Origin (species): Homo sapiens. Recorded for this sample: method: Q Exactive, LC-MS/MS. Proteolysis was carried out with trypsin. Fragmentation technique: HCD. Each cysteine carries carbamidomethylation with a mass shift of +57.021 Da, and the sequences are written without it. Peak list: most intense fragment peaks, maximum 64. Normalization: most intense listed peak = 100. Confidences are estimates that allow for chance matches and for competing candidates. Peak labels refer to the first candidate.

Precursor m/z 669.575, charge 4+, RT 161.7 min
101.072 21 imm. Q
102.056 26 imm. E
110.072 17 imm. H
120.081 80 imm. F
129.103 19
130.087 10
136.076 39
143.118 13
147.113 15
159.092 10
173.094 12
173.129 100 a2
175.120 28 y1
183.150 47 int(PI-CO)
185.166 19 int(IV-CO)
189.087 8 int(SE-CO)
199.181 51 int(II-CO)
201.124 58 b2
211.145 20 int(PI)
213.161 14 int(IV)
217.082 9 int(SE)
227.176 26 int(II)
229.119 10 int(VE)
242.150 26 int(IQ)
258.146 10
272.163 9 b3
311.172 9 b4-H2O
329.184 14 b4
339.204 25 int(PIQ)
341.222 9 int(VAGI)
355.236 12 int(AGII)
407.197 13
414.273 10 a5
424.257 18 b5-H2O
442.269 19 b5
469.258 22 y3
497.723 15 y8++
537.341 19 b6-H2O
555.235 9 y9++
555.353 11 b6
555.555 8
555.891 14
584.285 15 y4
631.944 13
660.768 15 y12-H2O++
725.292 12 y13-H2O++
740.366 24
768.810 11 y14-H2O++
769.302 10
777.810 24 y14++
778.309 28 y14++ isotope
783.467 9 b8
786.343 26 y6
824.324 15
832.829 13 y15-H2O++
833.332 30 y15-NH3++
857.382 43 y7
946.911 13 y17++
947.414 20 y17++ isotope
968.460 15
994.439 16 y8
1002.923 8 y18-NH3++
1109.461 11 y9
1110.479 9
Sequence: TVAGIIVEPIQSEGGDN[Deamidated]HASDDFFR (confidence 99%)
PTMs: deamidation on N17 | Formula: C116H175N31O42 | Calculated monoisotopic mass: 2674.2511 Da | Matched intensity: 81% | Bond coverage: 14 of 24 | Protein match: 4-aminobutyrate aminotransferase, mitochondrial (ABAT, P80404) | Location: 286-310 | Order not fixed by the main ion series: T1-V2, V7-E8, P9-Q11, S12-D16, S20-D21